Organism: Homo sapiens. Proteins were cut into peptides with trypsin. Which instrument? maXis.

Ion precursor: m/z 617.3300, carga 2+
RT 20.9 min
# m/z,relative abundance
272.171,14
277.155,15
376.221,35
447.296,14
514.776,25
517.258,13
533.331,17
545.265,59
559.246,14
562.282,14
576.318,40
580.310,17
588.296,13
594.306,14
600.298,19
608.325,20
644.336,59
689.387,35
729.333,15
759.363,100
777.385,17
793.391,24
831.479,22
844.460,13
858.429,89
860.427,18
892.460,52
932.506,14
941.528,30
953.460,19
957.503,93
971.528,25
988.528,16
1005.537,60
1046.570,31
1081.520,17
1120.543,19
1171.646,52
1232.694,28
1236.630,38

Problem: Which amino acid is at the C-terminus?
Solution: Arginine, i.e. R.

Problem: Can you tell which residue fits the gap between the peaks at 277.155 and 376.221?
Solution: Delta = 99.066; match: valine (V) (residue mass 99.068).

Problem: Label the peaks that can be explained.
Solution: 272.171: y2 +PR, 545.265: y5 +GSE, 644.336: y6 +V, 759.363: y7 +D, 858.429: y8 +V, 957.503: y9 +V, 277.155: b2 +IY, 376.221: b3 +V, 689.387: b6 +VDV, 608.325: p-18^2

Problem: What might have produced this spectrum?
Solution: IYVVDVGSEPR
Conf.: very high, 99%
Other candidates: none

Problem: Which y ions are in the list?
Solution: y2, y5, y6, y7, y8 and y9.

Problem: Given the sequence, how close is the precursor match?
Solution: The calculated m/z comes out at 617.3273, for an error of +4.3 ppm.